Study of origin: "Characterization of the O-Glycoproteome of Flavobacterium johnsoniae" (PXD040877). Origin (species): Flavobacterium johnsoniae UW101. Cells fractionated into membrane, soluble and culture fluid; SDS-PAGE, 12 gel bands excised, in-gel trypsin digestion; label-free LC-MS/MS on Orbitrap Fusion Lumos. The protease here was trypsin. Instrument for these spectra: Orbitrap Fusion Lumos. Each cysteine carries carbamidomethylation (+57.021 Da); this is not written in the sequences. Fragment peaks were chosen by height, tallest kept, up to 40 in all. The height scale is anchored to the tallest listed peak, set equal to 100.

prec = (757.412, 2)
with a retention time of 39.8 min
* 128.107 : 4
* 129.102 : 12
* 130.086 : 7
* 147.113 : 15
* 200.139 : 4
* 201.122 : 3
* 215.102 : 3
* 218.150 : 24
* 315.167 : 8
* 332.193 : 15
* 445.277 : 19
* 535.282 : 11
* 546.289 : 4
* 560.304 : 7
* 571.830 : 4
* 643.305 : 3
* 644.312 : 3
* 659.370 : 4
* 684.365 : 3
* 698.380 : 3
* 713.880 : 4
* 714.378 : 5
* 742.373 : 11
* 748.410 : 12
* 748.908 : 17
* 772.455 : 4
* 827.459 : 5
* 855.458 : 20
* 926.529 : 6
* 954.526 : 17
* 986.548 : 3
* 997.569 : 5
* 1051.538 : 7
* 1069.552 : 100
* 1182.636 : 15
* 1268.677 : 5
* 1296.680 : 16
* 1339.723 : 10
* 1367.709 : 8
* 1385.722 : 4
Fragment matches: 128.107 (a1), 129.102 (y1-18), 130.086 (y1-17), 147.113 (y1), 200.139 (y2-18), 201.122 (y2-17), 215.102 (int. DV), 218.150 (y2), 315.167 (y3-17), 332.193 (y3), 445.277 (y4), 535.282 (b9(2+)), 560.304 (y5), 571.830 (y10(2+)), 643.305 (b5), 659.370 (y6), 684.365 (b12(2+)), 714.378 (a6), 742.373 (b6), 748.410 (p-18(2+)), 748.908 (p-17(2+)), 772.455 (y7), 827.459 (a7), 855.458 (b7), 926.529 (a8), 954.526 (b8), 986.548 (y9), 1051.538 (b9-18), 1069.552 (b9), 1182.636 (b10), 1268.677 (a11), 1296.680 (b11), 1339.723 (a12), 1367.709 (b12)
Peptide call: (+42.01)-ITDRDVIVDINAK (80%)
Neutral mass: 1512.809 Da